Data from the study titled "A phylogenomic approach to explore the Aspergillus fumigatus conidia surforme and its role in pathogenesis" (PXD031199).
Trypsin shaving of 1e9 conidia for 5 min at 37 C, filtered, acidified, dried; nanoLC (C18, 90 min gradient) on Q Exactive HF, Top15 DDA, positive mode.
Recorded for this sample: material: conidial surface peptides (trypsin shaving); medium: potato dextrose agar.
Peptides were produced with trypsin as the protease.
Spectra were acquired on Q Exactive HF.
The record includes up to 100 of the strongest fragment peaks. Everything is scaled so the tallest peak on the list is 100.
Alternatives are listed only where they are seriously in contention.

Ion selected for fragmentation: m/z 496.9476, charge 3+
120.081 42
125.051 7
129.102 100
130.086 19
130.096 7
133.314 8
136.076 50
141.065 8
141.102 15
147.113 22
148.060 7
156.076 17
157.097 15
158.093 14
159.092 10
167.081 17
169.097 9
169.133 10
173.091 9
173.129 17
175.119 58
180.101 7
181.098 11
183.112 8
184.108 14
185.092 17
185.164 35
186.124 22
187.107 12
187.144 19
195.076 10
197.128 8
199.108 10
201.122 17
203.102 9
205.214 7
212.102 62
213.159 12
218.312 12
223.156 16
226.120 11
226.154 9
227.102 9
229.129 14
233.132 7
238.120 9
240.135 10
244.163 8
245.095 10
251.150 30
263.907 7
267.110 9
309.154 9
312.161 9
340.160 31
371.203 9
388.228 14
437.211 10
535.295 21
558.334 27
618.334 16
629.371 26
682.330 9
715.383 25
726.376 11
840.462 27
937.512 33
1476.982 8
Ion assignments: 175.119 y1, 388.228 y3, 558.334 y5, 629.371 y6, 840.462 y8, 937.512 y9, 213.159 b2, 158.093 y1-NH3, 371.203 y3-NH3, 726.376 y7-NH3, 185.164 a2, 309.154 int. PPN, 340.160 int. PNQ, 437.211 int. PNQP
Possible identities:
1. IVPNQPPNAGLNVR - almost certain, 99%
Modifications: none | Monoisotopic mass: 1487.8209 Da | Explained intensity: 27%